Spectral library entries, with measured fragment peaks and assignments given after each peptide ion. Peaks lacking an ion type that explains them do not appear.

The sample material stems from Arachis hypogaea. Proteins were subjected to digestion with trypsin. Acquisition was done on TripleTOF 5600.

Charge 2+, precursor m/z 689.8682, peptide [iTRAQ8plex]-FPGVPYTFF
[136.073,9] [imm. Y]
[166.083,7] [y1+]
[313.154,16] [y2+]
[396.196,6] [y3-H2O+]
[414.210,7] [y3+]
[424.282,22] [a1+]
[452.276,100] [b1+]
[549.324,5] [b2+]
[606.349,24] [b3+]
[674.311,13] [y5+]
[677.418,21] [a4+]
[705.410,71] [b4+]
[927.445,9] [y8+]
[965.528,8] [b6+]
[1048.581,9] [b7-H2O+]
[1066.589,11] [b7+]
Match probability: 98%